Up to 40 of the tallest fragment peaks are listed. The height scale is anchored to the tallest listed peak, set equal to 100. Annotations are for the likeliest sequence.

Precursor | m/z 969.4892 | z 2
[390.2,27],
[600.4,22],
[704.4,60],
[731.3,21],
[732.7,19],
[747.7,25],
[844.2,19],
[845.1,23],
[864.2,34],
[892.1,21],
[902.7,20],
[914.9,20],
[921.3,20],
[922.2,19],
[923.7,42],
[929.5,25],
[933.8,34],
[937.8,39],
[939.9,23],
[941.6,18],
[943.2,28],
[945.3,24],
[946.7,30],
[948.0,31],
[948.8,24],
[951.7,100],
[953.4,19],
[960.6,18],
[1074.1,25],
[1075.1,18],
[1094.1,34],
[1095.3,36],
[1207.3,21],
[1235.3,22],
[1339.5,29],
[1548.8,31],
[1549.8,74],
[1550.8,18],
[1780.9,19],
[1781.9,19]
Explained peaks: y4 at 704.4; y5 +C(+57.02) at 864.2; y7 +TE at 1094.1; y8 +L at 1207.3; y11 +PLM at 1548.8; b1 +(+229.16)-C(+57.02) at 390.2; b3 +PL at 600.4; b4 +M at 731.3; b5 +L at 844.2; b6 +T at 945.3; parent-H2O 2+ at 960.6
Assignment: (+229.16)-C(+57.02)PLMLTEC(+57.02)PAC(+57.02)K(+229.16) (confidence 0.99)
Mods: a TMT 6/10/11-plex tag on the N-terminus, carbamidomethylation on C1, carbamidomethylation on C8, carbamidomethylation on C11 and a TMT 6/10/11-plex tag on K12
Molecular formula: C76[13C]8H142N18[15N]2O23S4
Calculated monoisotopic mass: 1936.9649 Da
Error: -0.5 ppm
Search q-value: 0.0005
Protein match: TNF receptor-associated factor 2 (TRAF2, Q12933)
Residues: 129-140
Species: Homo sapiens
Precursor neutral mass: 1936.964 Da

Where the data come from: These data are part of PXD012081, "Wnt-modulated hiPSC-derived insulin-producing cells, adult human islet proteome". The analysed material came from Homo sapiens. The proteins had been digested by trypsin. Fragmentation: CID; instrument: Orbitrap Fusion. Fragment m/z values are accurate only to about 0.5.